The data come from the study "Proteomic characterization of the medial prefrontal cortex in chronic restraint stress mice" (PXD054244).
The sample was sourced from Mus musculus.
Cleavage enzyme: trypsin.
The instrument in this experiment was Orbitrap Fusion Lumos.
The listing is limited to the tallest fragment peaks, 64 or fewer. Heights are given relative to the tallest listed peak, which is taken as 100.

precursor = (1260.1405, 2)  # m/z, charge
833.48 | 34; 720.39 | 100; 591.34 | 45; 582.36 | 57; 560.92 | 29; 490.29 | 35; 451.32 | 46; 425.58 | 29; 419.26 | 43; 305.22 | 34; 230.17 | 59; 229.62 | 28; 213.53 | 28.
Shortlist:
1) (+304.21)-NATELQNSGMSEEELMK(+304.21) - probable, 90%
Chemical formula: C92[13C]14H177N23[15N]4O38S2
Error: +4.9 ppm
Share of listed intensity explained: 70%
Bond coverage: 7 of 16
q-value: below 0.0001
Protein match: Peroxisomal biogenesis factor 19 (Pex19, Q8VCI5)
Taxon: Mus musculus
Order not fixed by the main ion series: Q6-L15
Labelled peaks: 720.39 [b4], 582.36 [y2], 451.32 [y1], 591.34 [b3], 419.26 [b1], 490.29 [b2], 833.48 [b5], 305.22 [whole tag]